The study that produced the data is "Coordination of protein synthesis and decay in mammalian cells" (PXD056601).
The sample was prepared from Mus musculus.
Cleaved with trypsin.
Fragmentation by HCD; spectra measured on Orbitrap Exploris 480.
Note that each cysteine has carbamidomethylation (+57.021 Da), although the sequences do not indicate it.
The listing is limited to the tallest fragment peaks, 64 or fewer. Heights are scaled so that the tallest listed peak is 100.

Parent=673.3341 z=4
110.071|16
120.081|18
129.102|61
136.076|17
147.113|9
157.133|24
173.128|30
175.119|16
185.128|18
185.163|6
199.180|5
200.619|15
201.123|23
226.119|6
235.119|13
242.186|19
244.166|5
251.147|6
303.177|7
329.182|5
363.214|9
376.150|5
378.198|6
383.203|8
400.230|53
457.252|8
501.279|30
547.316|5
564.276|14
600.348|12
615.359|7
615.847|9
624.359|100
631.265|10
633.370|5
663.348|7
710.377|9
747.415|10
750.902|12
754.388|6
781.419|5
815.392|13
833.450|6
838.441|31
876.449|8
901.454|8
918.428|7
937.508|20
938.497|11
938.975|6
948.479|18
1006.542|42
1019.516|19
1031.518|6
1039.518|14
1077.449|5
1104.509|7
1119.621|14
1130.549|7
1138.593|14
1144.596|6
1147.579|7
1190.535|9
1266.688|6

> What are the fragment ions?
175.119,y1+
303.177,y3+
400.230,y4+
200.619,y4++
501.279,y5+
251.147,y5++
600.348,y6+
747.415,y7+
876.449,y8+
1039.518,y9+
1138.593,y10+
1266.688,y11+
750.902,y13++
185.128,b2+
815.392,b8+
1190.535,b11+
383.203,y4-NH3+
157.133,a2+
226.119,int(PGA)
363.214,int(PHK)
376.150,int(DPY)
754.388,int(PHKVYE)
110.071,immonium H
120.081,immonium F
136.076,immonium Y

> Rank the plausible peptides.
{"LAADNSKDPYDPHKVYEFVTPGAR": "99%"}